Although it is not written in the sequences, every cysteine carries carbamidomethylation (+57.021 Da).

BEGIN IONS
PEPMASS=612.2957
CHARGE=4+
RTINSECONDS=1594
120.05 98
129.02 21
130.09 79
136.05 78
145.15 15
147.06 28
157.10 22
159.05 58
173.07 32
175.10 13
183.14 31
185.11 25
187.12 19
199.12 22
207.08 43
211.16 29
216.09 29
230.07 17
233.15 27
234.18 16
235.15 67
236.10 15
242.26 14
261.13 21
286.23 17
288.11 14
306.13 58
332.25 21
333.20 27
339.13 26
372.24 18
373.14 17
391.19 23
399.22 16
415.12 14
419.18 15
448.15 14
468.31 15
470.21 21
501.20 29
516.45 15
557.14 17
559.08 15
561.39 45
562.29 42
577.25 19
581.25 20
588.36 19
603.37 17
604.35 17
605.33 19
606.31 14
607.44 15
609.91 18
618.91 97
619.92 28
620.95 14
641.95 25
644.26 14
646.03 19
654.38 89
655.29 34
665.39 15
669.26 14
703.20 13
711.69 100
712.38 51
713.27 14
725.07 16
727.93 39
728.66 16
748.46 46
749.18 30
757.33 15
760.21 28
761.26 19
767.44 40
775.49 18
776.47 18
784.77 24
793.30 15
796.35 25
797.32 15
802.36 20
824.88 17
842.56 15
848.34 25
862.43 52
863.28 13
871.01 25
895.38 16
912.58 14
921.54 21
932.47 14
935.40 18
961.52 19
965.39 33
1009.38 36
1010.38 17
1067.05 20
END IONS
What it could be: {"YAAIWTGDNFADWSHLQHSVK": "near certain"}
Calculated monoisotopic mass: 2445.1502 Da; Intensity explained: 38%; Cleavages seen: 15 of 20; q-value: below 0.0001
Ion assignments: y6 = 711.69 | imm(F) = 120.05 | y10^2+ = 618.91 | y11^2+ = 654.38 | imm(Y) = 136.05 | b2 = 235.15 | imm(W) = 159.05 | b3 = 306.13 | b10-18^2+ or y9^2+ = 561.39 | a2 = 207.08 | b20^3+ = 767.44 | y12^2+ = 727.93 | y1 = 147.06 | y3 = 333.20 | y15^2+ = 871.01 | y7 = 848.34 | y4 = 470.21 | y16^2+ = 921.54 | y15^3+ or y5-17 = 581.25 | b5 = 605.33 | y8 = 935.40 | y14^2+ = 842.56 | b4 = 419.18

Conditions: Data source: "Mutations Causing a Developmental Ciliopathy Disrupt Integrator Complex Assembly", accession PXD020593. Species in the dataset: Drosophila melanogaster and Homo sapiens. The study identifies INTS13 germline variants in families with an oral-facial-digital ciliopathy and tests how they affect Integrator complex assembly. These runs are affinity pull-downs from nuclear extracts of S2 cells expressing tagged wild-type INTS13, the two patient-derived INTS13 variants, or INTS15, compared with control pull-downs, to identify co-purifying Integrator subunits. Conditions of this sample: strain: S2. The proteins had been digested by trypsin. The spectra were recorded on Orbitrap Fusion. MS2 resolution: low (0.5 m/z tolerance).